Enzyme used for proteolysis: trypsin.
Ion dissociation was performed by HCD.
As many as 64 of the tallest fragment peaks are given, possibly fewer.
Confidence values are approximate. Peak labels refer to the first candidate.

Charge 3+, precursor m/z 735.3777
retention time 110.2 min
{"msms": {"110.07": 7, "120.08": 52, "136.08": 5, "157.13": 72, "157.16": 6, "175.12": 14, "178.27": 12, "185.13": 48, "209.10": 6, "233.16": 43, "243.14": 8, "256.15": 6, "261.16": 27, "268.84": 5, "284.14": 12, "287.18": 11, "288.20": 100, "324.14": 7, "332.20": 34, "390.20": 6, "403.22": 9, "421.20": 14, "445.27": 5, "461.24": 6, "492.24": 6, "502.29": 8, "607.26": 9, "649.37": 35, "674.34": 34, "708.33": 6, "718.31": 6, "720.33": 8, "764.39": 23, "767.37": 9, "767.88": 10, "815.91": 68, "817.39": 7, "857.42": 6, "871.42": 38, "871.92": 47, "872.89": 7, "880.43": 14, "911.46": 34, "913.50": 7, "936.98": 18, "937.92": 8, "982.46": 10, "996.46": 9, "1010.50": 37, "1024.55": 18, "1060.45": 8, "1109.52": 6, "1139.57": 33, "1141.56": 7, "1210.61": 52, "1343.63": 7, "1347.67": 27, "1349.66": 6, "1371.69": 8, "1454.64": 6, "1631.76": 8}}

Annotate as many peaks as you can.
y1 +R = 175.12, y2 +I = 288.20, y3 +D = 403.22, y4 +V = 502.29, y5 +F = 649.37, y6 +D = 764.39, y7 +F = 911.46, y8 +I = 1024.55, y9 +D = 1139.57, y10 +A = 1210.61, y11 +H = 1347.67, y11²⁺ = 674.34, y12²⁺ +W = 767.37, y13²⁺ +P = 815.91, y14²⁺ +E = 880.43, y15²⁺ +L = 936.98, y16²⁺ +F = 1010.50, b2 +AL = 185.13, b3 +F = 332.20, y4-NH3²⁺ = 243.14, y14-H2O²⁺ = 871.42, y14-NH3²⁺ = 871.92, a2 = 157.13, int. HA = 209.10, int. LF-CO = 233.16, int. PW-CO = 256.15, int. LF = 261.16, int. PW = 284.14, int. FLE = 390.20, int. PWH = 421.20, int. PWHAD = 607.26, Imm-H = 110.07, Imm-F = 120.08

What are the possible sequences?
ALFLEPWHADIFDFVDIR (99%)